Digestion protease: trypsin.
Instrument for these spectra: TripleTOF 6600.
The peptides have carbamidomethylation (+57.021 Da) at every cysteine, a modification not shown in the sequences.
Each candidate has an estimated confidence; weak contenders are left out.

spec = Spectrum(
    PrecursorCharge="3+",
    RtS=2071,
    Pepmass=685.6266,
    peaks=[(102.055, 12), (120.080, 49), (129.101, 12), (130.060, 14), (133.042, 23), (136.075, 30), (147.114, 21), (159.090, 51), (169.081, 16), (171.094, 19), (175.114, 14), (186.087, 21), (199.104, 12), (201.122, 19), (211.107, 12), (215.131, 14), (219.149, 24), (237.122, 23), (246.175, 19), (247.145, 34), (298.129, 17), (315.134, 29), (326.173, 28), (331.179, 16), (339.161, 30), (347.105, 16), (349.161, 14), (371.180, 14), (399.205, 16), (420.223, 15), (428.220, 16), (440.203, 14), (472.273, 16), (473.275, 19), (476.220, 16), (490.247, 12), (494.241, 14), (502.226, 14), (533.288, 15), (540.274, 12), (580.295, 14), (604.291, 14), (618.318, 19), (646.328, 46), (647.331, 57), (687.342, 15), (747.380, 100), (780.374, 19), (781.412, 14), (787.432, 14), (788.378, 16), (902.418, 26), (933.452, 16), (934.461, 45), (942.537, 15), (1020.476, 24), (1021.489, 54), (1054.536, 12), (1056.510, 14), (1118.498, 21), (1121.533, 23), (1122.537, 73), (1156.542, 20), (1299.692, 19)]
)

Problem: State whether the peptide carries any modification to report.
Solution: No modifications to list.

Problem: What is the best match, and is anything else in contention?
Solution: GQELCADYSENTFTEYK 0.99

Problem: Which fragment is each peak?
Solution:
* 147.11 = y1
* 540.27 = y4
* 687.34 = y5
* 788.38 = y6
* 902.42 = y7
* 1118.50 = y9
* 186.09 = b2
* 315.13 = b3
* 428.22 = b4
* 211.11 = y3-H2O 2+
* 102.06 = imm E
* 120.08 = imm F
* 136.08 = imm Y

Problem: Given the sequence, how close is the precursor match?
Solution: Calc. m/z 685.6264, error +0.2 ppm.